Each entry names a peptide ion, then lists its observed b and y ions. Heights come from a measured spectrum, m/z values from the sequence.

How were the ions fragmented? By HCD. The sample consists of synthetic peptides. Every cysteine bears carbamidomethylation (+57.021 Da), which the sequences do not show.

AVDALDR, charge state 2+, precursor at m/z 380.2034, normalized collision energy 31
171.113 18.0 b2,
175.119 34.0 y1,
286.140 5.0 b3,
290.146 4.0 y2,
403.230 9.0 y3,
474.267 37.0 y4,
589.294 100.0 y5,
688.362 5.0 y6

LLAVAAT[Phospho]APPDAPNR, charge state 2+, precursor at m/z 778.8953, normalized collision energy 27
175.119 3.0 y1,
227.175 13.0 b2,
298.213 28.0 b3,
386.215 9.0 y3,
397.281 9.0 b4,
457.252 17.0 y4,
468.318 9.0 b5,
539.355 6.0 b6,
572.279 2.0 y5,
580.758 3.0 y11 2+,
630.293 2.0 y12 2+,
665.811 2.0 y13 2+,
669.331 8.0 y6,
720.369 2.0 b7,
766.384 100.0 y7,
791.406 4.0 b8,
837.421 17.0 y8,
1018.435 7.0 y9,
1089.472 10.0 y10,
1160.510 18.0 y11,
1259.578 2.0 y12,
1330.615 2.0 y13

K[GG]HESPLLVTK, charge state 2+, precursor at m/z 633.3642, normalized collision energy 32
147.113 34.0 y1,
248.160 100.0 y2,
347.169 3.0 b5 2+,
347.229 37.0 y3,
380.204 57.0 b2,
403.711 12.0 b6 2+,
460.253 28.0 b7 2+,
460.313 9.0 y4,
509.247 25.0 b3,
509.788 7.0 b8 2+,
512.295 37.0 y9 2+,
560.311 8.0 b9 2+,
596.279 21.0 b4,
670.450 19.0 y6,
693.331 2.0 b5,
757.482 25.0 y7,
806.416 58.0 b6,
886.524 56.0 y8,
919.500 96.0 b7,
1018.568 68.0 b8,
1023.583 24.0 y9,
1119.616 14.0 b9

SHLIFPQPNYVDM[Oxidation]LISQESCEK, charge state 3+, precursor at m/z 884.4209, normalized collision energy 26
147.113 4.0 y1,
225.098 12.0 b2,
338.182 30.0 b3,
436.186 13.0 y3,
451.266 30.0 b4,
517.775 4.0 b9 2+,
523.218 18.0 y4,
598.335 45.0 b5,
599.306 36.0 b10 2+,
648.840 4.0 b11 2+,
652.261 17.0 y5,
706.354 16.0 b12 2+,
779.872 33.0 b13 2+,
823.446 56.0 b7,
836.414 34.0 b14 2+,
867.351 100.0 y7,
892.956 11.0 b15 2+,
914.908 41.0 y15 2+,
980.435 46.0 y8,
1027.464 17.0 y17 2+,
1034.542 12.0 b9,
1093.519 15.0 y9,
1100.998 10.0 y18 2+,
1197.605 15.0 b10,
1240.555 5.0 y10,
1296.674 9.0 b11,
1355.582 33.0 y11,
1454.650 5.0 y12

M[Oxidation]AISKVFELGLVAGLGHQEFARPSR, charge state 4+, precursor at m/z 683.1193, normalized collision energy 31
175.119 9.1 y1,
219.080 7.1 b2,
332.164 9.1 b3,
359.204 3.0 y3,
433.230 2.0 y11 3+,
452.237 5.1 y12 3+,
461.739 2.0 b8 2+,
475.916 8.1 y13 3+,
495.759 3.0 y8 2+,
508.939 11.1 y14 3+,
518.281 6.1 b9 2+,
546.634 3.0 y15 3+,
546.792 17.2 b10 2+,
547.291 10.1 b5,
564.289 9.1 y9 2+,
565.641 2.0 y16 3+,
592.800 24.2 y10 2+,
603.334 8.1 b11 2+,
646.359 5.1 b6,
649.342 10.1 y11 2+,
677.852 58.6 y12 2+,
713.371 100.0 y13 2+,
728.396 2.0 y20 3+,
733.410 4.0 y6,
762.905 38.4 y14 2+,
793.428 5.1 b7,
800.104 2.0 y22 3+,
819.447 7.1 y15 2+,
847.958 28.3 y16 2+,
862.453 4.0 y7,
904.500 8.1 y17 2+,
922.470 7.1 b8,
969.021 3.0 y18 2+,
1035.554 2.0 b9,
1042.555 4.0 y19 2+,
1092.090 3.0 y20 2+,
1092.576 13.1 b10,
1205.660 4.0 b11

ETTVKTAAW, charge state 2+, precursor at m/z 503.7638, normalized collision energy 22
205.097 100.0 y1,
231.098 12.0 b2,
276.134 27.0 y2,
332.145 3.0 b3,
388.719 5.0 y7 2+,
439.243 2.0 y8 2+,
448.219 4.0 y4,
576.314 32.0 y5,
675.382 14.0 y6,
731.393 5.0 b7,
776.430 36.0 y7,
802.430 25.0 b8

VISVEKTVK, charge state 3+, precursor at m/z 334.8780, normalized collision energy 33
147.113 60.5 y1,
213.160 9.3 b2,
246.181 27.9 y2,
300.192 2.3 b3,
347.229 58.1 y3,
352.221 11.6 y6 2+,
395.737 20.9 y7 2+,
475.324 44.2 y4,
604.366 100.0 y5,
703.435 27.9 y6,
790.467 58.1 y7

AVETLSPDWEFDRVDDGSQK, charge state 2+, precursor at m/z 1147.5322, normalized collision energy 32
147.113 13.0 y1,
171.113 54.0 b2,
275.171 8.0 y2,
300.155 29.0 b3,
362.203 8.0 y3,
401.203 64.0 b4,
419.225 65.0 y4,
514.287 14.0 b5,
534.252 33.0 y5,
601.319 17.0 b6,
649.279 11.0 y6,
741.336 20.0 y12 2+,
847.376 69.0 y14 2+,
890.892 55.0 y15 2+,
904.448 44.0 y8,
947.434 11.0 y16 2+,
997.958 36.0 y17 2+,
1062.479 25.0 y18 2+,
1166.544 26.0 y10,
1295.586 13.0 y11,
1481.666 50.0 y12,
1596.693 9.0 y13,
1693.745 100.0 y14,
1780.777 52.0 y15,
1875.840 21.0 b16

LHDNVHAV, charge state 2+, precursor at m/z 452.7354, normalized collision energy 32
118.086 20.0 y1,
189.123 30.0 y2,
251.150 80.0 b2,
326.182 46.0 y3,
358.677 57.0 b6 2+,
366.177 10.0 b3,
394.196 12.0 b7 2+,
396.193 100.0 y7 2+,
425.251 5.0 y4,
480.220 20.0 b4,
539.294 10.0 y5,
579.289 75.0 b5,
654.321 42.0 y6,
716.347 8.0 b6,
787.385 3.0 b7,
791.379 8.0 y7

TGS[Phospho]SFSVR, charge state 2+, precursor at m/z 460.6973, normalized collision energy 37
159.076 27.0 b2,
175.119 68.0 y1,
254.648 4.0 y4 2+,
274.187 19.0 y2,
326.075 3.0 b3,
361.219 100.0 y3,
508.288 97.0 y4,
595.320 57.0 y5